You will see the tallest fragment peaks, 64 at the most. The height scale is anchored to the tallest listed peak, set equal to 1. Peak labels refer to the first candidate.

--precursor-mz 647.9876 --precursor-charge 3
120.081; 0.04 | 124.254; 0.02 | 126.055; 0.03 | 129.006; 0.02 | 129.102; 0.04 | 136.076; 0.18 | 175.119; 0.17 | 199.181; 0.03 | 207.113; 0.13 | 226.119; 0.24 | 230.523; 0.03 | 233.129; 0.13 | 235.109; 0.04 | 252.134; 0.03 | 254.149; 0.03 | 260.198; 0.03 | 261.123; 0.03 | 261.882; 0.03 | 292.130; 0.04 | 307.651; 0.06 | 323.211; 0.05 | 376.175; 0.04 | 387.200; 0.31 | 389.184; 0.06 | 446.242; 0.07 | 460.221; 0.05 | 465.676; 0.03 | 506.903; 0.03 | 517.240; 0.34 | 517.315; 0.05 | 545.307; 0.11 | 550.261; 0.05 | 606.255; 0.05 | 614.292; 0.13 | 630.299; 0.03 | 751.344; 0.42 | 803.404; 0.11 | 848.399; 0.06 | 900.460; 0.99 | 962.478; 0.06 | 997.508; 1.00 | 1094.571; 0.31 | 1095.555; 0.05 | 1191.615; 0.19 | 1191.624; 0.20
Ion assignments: 136.076 = Y immonium, 175.119 = y1, 207.113 = a2, 226.119 = PQ internal, 233.129 = PY-CO internal, 235.109 = b2, 252.134 = PPG internal, 254.149 = PGV internal, 261.123 = PY internal, 292.130 = QY internal, 387.200 = y3, 389.184 = PQY internal, 446.242 = PPPPG internal, 460.221 = b4, 517.240 = PQYQ internal, 545.307 = PPPPGV internal, 550.261 = y4, 606.255 = b5-NH3, 614.292 = PQYQP internal, 630.299 = y5-NH3, 751.344 = b6, 803.404 = y7, 848.399 = b7, 900.460 = y8, 997.508 = y9, 1094.571 = y10, 1191.615 = y11
First choice: YAPQYQPPPPGVPYPDR
Reliability: 99%
Formula: C92H128N22O25 | Cleavages seen: 10 of 16 | From protein: SAFB-like transcription modulator isoform X1 (LOC113499331, A0A7E5W4M2) | Residues: 717-733

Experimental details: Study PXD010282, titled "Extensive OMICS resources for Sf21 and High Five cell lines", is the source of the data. Species listed for the study: Spodoptera frugiperda and Trichoplusia ni. Conditions of this sample: strain: High Five; material: cells; extract: tryptic peptides, high pH reversed-phase prefractionated; method: MaxQuant Andromeda peak list, HCD FTMS. Protein digestion was performed with trypsin. Peaks come from MaxQuant's processed lists, in which most multiply charged fragments are given as 1+.